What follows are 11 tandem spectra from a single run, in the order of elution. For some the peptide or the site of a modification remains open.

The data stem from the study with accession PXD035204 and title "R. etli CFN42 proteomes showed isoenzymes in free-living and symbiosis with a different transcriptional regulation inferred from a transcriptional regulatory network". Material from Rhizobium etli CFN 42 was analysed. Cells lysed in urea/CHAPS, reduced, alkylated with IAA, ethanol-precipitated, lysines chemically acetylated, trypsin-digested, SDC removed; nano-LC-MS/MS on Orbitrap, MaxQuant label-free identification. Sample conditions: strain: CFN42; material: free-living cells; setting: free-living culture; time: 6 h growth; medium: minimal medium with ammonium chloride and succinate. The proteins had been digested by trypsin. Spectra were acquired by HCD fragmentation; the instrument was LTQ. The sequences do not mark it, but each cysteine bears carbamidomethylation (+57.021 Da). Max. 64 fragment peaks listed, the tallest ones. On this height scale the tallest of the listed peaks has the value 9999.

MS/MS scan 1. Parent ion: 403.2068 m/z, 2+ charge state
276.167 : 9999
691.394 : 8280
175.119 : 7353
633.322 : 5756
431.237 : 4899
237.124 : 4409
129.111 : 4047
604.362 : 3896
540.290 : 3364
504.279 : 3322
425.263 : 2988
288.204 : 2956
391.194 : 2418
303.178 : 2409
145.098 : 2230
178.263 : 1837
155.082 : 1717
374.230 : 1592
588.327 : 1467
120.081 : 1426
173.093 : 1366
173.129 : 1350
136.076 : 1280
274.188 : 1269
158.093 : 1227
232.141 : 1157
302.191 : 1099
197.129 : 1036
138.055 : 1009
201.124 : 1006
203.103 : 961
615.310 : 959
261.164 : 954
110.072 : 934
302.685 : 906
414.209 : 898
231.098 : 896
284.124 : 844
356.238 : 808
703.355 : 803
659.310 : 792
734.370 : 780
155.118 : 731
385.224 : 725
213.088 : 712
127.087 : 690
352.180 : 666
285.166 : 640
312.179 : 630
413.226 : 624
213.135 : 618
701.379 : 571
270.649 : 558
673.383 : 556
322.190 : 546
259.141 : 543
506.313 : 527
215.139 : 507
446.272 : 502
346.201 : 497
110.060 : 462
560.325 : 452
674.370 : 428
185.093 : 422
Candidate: ATEIDTR
Confidence in the match: 98%
Lower-ranked matches: none
Modified residues: none | Precursor mass error: +1.6 ppm | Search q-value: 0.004 | Residues whose order the peaks leave open: none
Assigned peaks:
276.167 : 9999 (y2)
691.394 : 8280 (?)
175.119 : 7353 (y1)
633.322 : 5756 (y5)
431.237 : 4899 (?)
237.124 : 4409 (?)
129.111 : 4047 (?)
604.362 : 3896 (?)
540.290 : 3364 (?)
504.279 : 3322 (y4)
425.263 : 2988 (?)
288.204 : 2956 (?)
391.194 : 2418 (y3)
303.178 : 2409 (?)
145.098 : 2230 (a2)
178.263 : 1837 (?)
155.082 : 1717 (b2-H2O)
374.230 : 1592 (?)
588.327 : 1467 (?)
120.081 : 1426 (?)
173.093 : 1366 (b2)
173.129 : 1350 (?)
136.076 : 1280 (?)
274.188 : 1269 (?)
158.093 : 1227 (y1-NH3)
232.141 : 1157 (?)
302.191 : 1099 (?)
197.129 : 1036 (?)
138.055 : 1009 (?)
201.124 : 1006 (?)
203.103 : 961 (?)
615.310 : 959 (y5-H2O)
261.164 : 954 (?)
110.072 : 934 (?)
302.685 : 906 (?)
414.209 : 898 (?)
231.098 : 896 (?)
284.124 : 844 (b3-H2O)
356.238 : 808 (?)
703.355 : 803 (?)
659.310 : 792 (?)
734.370 : 780 (y6)
155.118 : 731 (?)
385.224 : 725 (?)
213.088 : 712 (?)
127.087 : 690 (?)
352.180 : 666 (?)
285.166 : 640 (?)
312.179 : 630 (?)
413.226 : 624 (?)
213.135 : 618 (?)
701.379 : 571 (?)
270.649 : 558 (?)
673.383 : 556 (?)
322.190 : 546 (?)
259.141 : 543 (y2-NH3)
506.313 : 527 (?)
215.139 : 507 (?)
446.272 : 502 (?)
346.201 : 497 (?)
110.060 : 462 (?)
560.325 : 452 (?)
674.370 : 428 (?)
185.093 : 422 (?)

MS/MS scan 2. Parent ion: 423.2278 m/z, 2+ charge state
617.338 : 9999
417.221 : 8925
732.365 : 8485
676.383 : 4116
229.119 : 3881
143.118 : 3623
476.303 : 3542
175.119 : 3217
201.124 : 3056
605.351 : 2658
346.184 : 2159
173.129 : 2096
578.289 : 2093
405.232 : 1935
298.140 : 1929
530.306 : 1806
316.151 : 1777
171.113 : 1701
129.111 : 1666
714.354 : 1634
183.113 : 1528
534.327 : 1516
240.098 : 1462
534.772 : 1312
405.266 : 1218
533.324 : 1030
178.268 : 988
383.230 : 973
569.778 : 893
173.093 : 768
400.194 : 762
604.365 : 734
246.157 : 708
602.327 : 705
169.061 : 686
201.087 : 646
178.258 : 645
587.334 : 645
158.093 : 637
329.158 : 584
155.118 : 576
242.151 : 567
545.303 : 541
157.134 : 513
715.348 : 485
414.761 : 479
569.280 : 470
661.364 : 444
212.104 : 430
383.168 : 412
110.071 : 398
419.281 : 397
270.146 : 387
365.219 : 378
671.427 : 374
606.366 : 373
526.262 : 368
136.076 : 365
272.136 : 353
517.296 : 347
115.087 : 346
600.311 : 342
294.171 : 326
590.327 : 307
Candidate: IDSIAGNR
Confidence in the match: 98%
Lower-ranked matches: none
Modified residues: none | Precursor mass error: +0.9 ppm | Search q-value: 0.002 | Residues whose order the peaks leave open: G6-N7
Assigned peaks:
617.338 : 9999 (y6)
417.221 : 8925 (y4)
732.365 : 8485 (y7)
676.383 : 4116 (?)
229.119 : 3881 (b2)
143.118 : 3623 (?)
476.303 : 3542 (?)
175.119 : 3217 (y1)
201.124 : 3056 (a2)
605.351 : 2658 (?)
346.184 : 2159 (y3)
173.129 : 2096 (?)
578.289 : 2093 (?)
405.232 : 1935 (?)
298.140 : 1929 (b3-H2O)
530.306 : 1806 (y5)
316.151 : 1777 (b3)
171.113 : 1701 (?)
129.111 : 1666 (?)
714.354 : 1634 (y7-H2O)
183.113 : 1528 (?)
534.327 : 1516 (?)
240.098 : 1462 (?)
534.772 : 1312 (?)
405.266 : 1218 (?)
533.324 : 1030 (?)
178.268 : 988 (?)
383.230 : 973 (?)
569.778 : 893 (?)
173.093 : 768 (?)
400.194 : 762 (y4-NH3)
604.365 : 734 (?)
246.157 : 708 (?)
602.327 : 705 (?)
169.061 : 686 (?)
201.087 : 646 (?)
178.258 : 645 (?)
587.334 : 645 (?)
158.093 : 637 (y1-NH3)
329.158 : 584 (y3-NH3)
155.118 : 576 (?)
242.151 : 567 (internal IAG)
545.303 : 541 (?)
157.134 : 513 (?)
715.348 : 485 (?)
414.761 : 479 (?)
569.280 : 470 (?)
661.364 : 444 (?)
212.104 : 430 (?)
383.168 : 412 (?)
110.071 : 398 (?)
419.281 : 397 (?)
270.146 : 387 (?)
365.219 : 378 (?)
671.427 : 374 (?)
606.366 : 373 (?)
526.262 : 368 (?)
136.076 : 365 (?)
272.136 : 353 (y2-NH3)
517.296 : 347 (?)
115.087 : 346 (?)
600.311 : 342 (y6-NH3)
294.171 : 326 (?)
590.327 : 307 (?)

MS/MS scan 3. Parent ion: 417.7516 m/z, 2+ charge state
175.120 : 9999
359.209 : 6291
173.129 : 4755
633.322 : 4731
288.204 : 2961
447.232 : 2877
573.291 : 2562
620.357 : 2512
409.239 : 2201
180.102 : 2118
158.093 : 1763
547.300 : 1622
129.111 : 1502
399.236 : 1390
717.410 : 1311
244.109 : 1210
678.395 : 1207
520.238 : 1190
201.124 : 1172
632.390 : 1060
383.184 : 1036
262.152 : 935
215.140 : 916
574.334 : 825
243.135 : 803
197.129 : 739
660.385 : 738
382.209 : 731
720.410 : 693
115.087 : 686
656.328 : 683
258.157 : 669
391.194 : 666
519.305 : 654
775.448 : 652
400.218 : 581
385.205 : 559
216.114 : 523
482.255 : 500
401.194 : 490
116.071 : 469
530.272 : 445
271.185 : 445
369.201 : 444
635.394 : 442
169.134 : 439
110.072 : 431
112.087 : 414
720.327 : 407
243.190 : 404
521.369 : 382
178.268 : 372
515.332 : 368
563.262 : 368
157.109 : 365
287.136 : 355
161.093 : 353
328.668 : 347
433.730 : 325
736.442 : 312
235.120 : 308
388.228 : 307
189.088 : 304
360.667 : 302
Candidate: none found

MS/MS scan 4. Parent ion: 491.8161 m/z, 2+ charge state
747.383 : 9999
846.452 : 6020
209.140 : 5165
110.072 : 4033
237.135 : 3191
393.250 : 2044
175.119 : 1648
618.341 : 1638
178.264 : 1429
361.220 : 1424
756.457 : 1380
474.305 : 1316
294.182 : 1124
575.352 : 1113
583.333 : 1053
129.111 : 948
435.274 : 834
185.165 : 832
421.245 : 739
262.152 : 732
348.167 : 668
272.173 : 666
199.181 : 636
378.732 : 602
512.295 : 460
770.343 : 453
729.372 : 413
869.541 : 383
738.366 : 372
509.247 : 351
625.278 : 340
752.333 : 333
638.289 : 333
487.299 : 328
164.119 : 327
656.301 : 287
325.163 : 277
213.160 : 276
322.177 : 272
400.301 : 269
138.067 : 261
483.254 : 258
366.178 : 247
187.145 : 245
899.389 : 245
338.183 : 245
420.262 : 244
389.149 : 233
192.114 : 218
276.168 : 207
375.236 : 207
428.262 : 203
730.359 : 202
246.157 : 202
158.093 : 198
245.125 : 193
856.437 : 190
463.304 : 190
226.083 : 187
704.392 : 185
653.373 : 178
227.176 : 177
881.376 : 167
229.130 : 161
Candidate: unidentified
Seems to contain ions of: HVEMQIAR, charge 2, m/z 492.26; its peaks: y1 175.12, b2 237.14, y2 246.16, b3 366.18, y4 487.30, y5 618.34, b5 625.28, b6 738.37, y6 747.38, y7 846.45

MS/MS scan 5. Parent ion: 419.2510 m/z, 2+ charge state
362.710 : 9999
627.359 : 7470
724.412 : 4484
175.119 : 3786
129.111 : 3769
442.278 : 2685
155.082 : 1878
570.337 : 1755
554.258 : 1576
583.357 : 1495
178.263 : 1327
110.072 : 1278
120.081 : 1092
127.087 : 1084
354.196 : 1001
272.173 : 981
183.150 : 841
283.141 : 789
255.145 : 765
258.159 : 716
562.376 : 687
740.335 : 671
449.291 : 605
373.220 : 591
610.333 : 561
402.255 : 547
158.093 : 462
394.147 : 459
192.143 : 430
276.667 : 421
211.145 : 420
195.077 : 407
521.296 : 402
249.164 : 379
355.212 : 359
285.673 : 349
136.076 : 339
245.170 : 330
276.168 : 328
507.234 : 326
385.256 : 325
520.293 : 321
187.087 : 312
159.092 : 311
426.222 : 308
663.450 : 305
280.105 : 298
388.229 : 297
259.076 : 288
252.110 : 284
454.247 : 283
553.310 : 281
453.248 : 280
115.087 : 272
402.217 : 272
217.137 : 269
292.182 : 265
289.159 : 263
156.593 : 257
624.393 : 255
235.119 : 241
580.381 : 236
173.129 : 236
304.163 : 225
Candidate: IPGQGLPR
Confidence in the match: 99%
Lower-ranked matches: none
Modified residues: none | Precursor mass error: +0.7 ppm | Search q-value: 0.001 | Residues whose order the peaks leave open: none
Assigned peaks:
362.710 : 9999 (y7++)
627.359 : 7470 (y6)
724.412 : 4484 (y7)
175.119 : 3786 (y1)
129.111 : 3769 (?)
442.278 : 2685 (y4)
155.082 : 1878 (internal PG)
570.337 : 1755 (y5)
554.258 : 1576 (?)
583.357 : 1495 (?)
178.263 : 1327 (?)
110.072 : 1278 (?)
120.081 : 1092 (?)
127.087 : 1084 (internal PG-CO)
354.196 : 1001 (y7-NH3++)
272.173 : 981 (y2)
183.150 : 841 (a2)
283.141 : 789 (internal PGQ)
255.145 : 765 (y2-NH3)
258.159 : 716 (?)
562.376 : 687 (?)
740.335 : 671 (?)
449.291 : 605 (?)
373.220 : 591 (?)
610.333 : 561 (y6-NH3)
402.255 : 547 (?)
158.093 : 462 (y1-NH3)
394.147 : 459 (?)
192.143 : 430 (?)
276.667 : 421 (?)
211.145 : 420 (b2)
195.077 : 407 (?)
521.296 : 402 (?)
249.164 : 379 (?)
355.212 : 359 (?)
285.673 : 349 (y5++)
136.076 : 339 (?)
245.170 : 330 (?)
276.168 : 328 (?)
507.234 : 326 (?)
385.256 : 325 (y3)
520.293 : 321 (?)
187.087 : 312 (?)
159.092 : 311 (?)
426.222 : 308 (?)
663.450 : 305 (?)
280.105 : 298 (?)
388.229 : 297 (?)
259.076 : 288 (?)
252.110 : 284 (?)
454.247 : 283 (?)
553.310 : 281 (y5-NH3)
453.248 : 280 (b5)
115.087 : 272 (?)
402.217 : 272 (?)
217.137 : 269 (?)
292.182 : 265 (?)
289.159 : 263 (?)
156.593 : 257 (?)
624.393 : 255 (?)
235.119 : 241 (?)
580.381 : 236 (?)
173.129 : 236 (?)
304.163 : 225 (?)

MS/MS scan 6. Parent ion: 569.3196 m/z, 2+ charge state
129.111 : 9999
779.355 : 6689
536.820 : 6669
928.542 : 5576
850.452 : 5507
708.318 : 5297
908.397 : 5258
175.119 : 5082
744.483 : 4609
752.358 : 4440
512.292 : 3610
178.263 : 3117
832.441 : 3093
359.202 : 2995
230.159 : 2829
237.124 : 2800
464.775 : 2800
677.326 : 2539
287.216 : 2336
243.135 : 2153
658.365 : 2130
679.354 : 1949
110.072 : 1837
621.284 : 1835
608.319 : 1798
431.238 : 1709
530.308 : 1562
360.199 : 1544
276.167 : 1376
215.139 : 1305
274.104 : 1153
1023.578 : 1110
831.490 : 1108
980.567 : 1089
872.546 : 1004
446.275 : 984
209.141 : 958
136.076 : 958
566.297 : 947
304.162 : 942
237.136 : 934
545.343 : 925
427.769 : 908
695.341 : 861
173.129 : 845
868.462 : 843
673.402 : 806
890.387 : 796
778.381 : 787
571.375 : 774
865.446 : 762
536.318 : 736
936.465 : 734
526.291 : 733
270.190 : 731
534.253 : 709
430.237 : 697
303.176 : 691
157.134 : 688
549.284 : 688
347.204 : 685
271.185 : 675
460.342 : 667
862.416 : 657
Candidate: not identified

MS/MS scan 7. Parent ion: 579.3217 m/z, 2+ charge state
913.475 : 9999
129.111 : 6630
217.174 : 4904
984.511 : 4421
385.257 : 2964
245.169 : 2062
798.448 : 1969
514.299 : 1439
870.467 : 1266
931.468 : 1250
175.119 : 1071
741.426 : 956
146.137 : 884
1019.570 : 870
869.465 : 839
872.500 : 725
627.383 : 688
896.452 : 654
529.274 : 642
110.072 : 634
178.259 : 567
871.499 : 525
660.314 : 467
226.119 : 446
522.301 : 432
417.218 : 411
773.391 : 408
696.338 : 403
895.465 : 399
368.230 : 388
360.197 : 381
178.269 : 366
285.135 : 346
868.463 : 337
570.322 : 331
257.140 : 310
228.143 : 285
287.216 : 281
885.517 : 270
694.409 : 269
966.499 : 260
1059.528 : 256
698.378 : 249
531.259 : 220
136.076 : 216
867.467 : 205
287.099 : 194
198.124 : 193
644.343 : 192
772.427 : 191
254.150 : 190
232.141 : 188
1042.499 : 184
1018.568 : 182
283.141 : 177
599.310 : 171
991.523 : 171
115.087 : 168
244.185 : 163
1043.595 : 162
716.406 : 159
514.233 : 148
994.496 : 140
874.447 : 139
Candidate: MATGIGLEPLR
Confidence in the match: 35%
Lower-ranked matches: none of these (confidence 65%)
Assigned peaks:
913.475 : 9999 (?)
129.111 : 6630 (?)
217.174 : 4904 (?)
984.511 : 4421 (?)
385.257 : 2964 (y3)
245.169 : 2062 (?)
798.448 : 1969 (?)
514.299 : 1439 (y4)
870.467 : 1266 (?)
931.468 : 1250 (?)
175.119 : 1071 (y1)
741.426 : 956 (?)
146.137 : 884 (?)
1019.570 : 870 (?)
869.465 : 839 (?)
872.500 : 725 (?)
627.383 : 688 (y5)
896.452 : 654 (?)
529.274 : 642 (?)
110.072 : 634 (?)
178.259 : 567 (?)
871.499 : 525 (?)
660.314 : 467 (?)
226.119 : 446 (?)
522.301 : 432 (?)
417.218 : 411 (?)
773.391 : 408 (b8)
696.338 : 403 (?)
895.465 : 399 (?)
368.230 : 388 (y3-NH3)
360.197 : 381 (?)
178.269 : 366 (?)
285.135 : 346 (?)
868.463 : 337 (?)
570.322 : 331 (precursor-H2O++)
257.140 : 310 (?)
228.143 : 285 (?)
287.216 : 281 (?)
885.517 : 270 (?)
694.409 : 269 (?)
966.499 : 260 (?)
1059.528 : 256 (?)
698.378 : 249 (?)
531.259 : 220 (b6)
136.076 : 216 (?)
867.467 : 205 (?)
287.099 : 194 (?)
198.124 : 193 (?)
644.343 : 192 (b7)
772.427 : 191 (?)
254.150 : 190 (?)
232.141 : 188 (?)
1042.499 : 184 (?)
1018.568 : 182 (?)
283.141 : 177 (?)
599.310 : 171 (?)
991.523 : 171 (?)
115.087 : 168 (?)
244.185 : 163 (?)
1043.595 : 162 (?)
716.406 : 159 (?)
514.233 : 148 (?)
994.496 : 140 (?)
874.447 : 139 (?)

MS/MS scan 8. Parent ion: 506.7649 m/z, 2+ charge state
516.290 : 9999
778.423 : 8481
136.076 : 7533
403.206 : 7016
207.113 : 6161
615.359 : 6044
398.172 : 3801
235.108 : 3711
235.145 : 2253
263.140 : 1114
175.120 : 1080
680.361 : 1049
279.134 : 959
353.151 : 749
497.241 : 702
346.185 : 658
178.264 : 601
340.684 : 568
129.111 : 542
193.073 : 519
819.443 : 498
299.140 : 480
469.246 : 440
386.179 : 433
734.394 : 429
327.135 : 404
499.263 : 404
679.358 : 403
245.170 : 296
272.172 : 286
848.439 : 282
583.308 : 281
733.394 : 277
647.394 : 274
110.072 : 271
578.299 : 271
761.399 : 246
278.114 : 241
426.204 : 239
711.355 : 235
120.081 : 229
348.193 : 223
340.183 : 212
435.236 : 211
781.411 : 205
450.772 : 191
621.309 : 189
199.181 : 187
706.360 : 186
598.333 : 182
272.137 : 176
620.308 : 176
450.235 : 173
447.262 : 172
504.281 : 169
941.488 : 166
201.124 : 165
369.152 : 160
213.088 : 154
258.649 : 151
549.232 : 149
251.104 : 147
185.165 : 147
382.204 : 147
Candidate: AYYVLGGNR
Confidence in the match: 95%
Lower-ranked matches: none
Modified residues: none | Precursor mass error: +1.4 ppm | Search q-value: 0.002 | Residues whose order the peaks leave open: G7-N8
Assigned peaks:
516.290 : 9999 (y5)
778.423 : 8481 (y7)
136.076 : 7533 (Imm-Y)
403.206 : 7016 (y4)
207.113 : 6161 (a2)
615.359 : 6044 (y6)
398.172 : 3801 (b3)
235.108 : 3711 (b2)
235.145 : 2253 (internal YV-CO)
263.140 : 1114 (internal YV)
175.120 : 1080 (y1)
680.361 : 1049 (?)
279.134 : 959 (?)
353.151 : 749 (?)
497.241 : 702 (b4)
346.185 : 658 (y3)
178.264 : 601 (?)
340.684 : 568 (?)
129.111 : 542 (?)
193.073 : 519 (?)
819.443 : 498 (?)
299.140 : 480 (internal YY-CO)
469.246 : 440 (a4)
386.179 : 433 (y4-NH3)
734.394 : 429 (?)
327.135 : 404 (internal YY)
499.263 : 404 (y5-NH3)
679.358 : 403 (?)
245.170 : 296 (?)
272.172 : 286 (?)
848.439 : 282 (?)
583.308 : 281 (?)
733.394 : 277 (?)
647.394 : 274 (?)
110.072 : 271 (?)
578.299 : 271 (?)
761.399 : 246 (y7-NH3)
278.114 : 241 (?)
426.204 : 239 (internal YYV)
711.355 : 235 (?)
120.081 : 229 (?)
348.193 : 223 (?)
340.183 : 212 (?)
435.236 : 211 (?)
781.411 : 205 (?)
450.772 : 191 (?)
621.309 : 189 (?)
199.181 : 187 (?)
706.360 : 186 (b7-H2O)
598.333 : 182 (y6-NH3)
272.137 : 176 (y2-NH3)
620.308 : 176 (?)
450.235 : 173 (?)
447.262 : 172 (?)
504.281 : 169 (?)
941.488 : 166 (y8)
201.124 : 165 (?)
369.152 : 160 (?)
213.088 : 154 (?)
258.649 : 151 (y5++)
549.232 : 149 (?)
251.104 : 147 (?)
185.165 : 147 (?)
382.204 : 147 (?)

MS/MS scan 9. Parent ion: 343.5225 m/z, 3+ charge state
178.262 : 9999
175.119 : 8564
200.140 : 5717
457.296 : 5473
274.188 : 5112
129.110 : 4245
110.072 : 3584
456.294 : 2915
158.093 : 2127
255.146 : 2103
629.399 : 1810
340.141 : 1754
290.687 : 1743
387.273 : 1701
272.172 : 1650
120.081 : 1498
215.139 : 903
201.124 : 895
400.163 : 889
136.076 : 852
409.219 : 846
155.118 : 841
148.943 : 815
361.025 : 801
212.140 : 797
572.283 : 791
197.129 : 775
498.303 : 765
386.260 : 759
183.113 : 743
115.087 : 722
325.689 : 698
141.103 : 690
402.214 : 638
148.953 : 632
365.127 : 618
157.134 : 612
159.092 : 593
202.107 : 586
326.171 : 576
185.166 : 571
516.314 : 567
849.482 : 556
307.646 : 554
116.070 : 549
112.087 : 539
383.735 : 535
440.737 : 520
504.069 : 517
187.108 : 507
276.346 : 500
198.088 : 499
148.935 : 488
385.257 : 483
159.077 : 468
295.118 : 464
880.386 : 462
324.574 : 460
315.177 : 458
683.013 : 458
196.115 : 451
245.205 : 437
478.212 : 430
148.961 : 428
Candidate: DFHLEIVR
Confidence in the match: 95%
Lower-ranked matches: none
Modified residues: none | Precursor mass error: +0.6 ppm | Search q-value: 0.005 | Residues whose order the peaks leave open: D1-F2
Assigned peaks:
178.262 : 9999 (?)
175.119 : 8564 (y1)
200.140 : 5717 (?)
457.296 : 5473 (?)
274.188 : 5112 (y2)
129.110 : 4245 (?)
110.072 : 3584 (Imm-H)
456.294 : 2915 (?)
158.093 : 2127 (y1-NH3)
255.146 : 2103 (?)
629.399 : 1810 (y5)
340.141 : 1754 (?)
290.687 : 1743 (?)
387.273 : 1701 (y3)
272.172 : 1650 (?)
120.081 : 1498 (Imm-F)
215.139 : 903 (?)
201.124 : 895 (?)
400.163 : 889 (b3)
136.076 : 852 (?)
409.219 : 846 (?)
155.118 : 841 (?)
148.943 : 815 (?)
361.025 : 801 (?)
212.140 : 797 (?)
572.283 : 791 (?)
197.129 : 775 (?)
498.303 : 765 (y4-H2O)
386.260 : 759 (?)
183.113 : 743 (?)
115.087 : 722 (?)
325.689 : 698 (?)
141.103 : 690 (?)
402.214 : 638 (?)
148.953 : 632 (?)
365.127 : 618 (?)
157.134 : 612 (?)
159.092 : 593 (?)
202.107 : 586 (?)
326.171 : 576 (?)
185.166 : 571 (?)
516.314 : 567 (y4)
849.482 : 556 (?)
307.646 : 554 (?)
116.070 : 549 (?)
112.087 : 539 (Imm-R-NH3)
383.735 : 535 (y6++)
440.737 : 520 (?)
504.069 : 517 (?)
187.108 : 507 (?)
276.346 : 500 (?)
198.088 : 499 (?)
148.935 : 488 (?)
385.257 : 483 (?)
159.077 : 468 (?)
295.118 : 464 (?)
880.386 : 462 (?)
324.574 : 460 (?)
315.177 : 458 (?)
683.013 : 458 (?)
196.115 : 451 (?)
245.205 : 437 (?)
478.212 : 430 (?)
148.961 : 428 (?)

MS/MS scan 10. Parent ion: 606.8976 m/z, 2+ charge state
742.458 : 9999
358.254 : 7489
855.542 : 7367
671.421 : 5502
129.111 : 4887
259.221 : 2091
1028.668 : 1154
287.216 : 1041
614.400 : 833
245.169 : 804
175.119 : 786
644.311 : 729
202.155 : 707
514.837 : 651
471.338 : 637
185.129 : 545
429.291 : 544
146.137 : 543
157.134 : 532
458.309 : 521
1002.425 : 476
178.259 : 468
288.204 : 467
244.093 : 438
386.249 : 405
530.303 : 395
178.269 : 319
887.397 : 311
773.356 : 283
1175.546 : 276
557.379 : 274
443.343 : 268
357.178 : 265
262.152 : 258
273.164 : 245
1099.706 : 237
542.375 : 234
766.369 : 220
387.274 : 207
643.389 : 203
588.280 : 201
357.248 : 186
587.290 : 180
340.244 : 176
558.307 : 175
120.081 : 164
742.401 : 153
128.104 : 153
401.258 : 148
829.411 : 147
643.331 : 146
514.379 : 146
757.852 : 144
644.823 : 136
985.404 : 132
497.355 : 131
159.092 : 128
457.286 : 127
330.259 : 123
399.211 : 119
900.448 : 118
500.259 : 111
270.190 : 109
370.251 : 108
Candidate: not identified

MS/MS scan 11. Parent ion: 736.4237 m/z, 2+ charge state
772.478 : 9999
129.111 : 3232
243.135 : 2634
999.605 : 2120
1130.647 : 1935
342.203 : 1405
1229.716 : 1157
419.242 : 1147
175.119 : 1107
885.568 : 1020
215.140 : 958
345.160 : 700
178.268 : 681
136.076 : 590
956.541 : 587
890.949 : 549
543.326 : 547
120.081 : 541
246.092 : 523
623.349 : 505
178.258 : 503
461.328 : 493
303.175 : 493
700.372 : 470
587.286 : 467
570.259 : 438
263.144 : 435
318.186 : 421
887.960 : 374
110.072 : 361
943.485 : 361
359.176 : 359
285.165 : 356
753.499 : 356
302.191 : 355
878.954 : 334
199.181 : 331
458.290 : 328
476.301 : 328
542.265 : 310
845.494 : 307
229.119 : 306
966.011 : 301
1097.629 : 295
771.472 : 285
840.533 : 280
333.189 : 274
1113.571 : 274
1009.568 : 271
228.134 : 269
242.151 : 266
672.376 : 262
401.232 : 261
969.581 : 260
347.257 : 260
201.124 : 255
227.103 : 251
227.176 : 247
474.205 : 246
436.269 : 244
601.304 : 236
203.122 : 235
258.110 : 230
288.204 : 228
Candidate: none found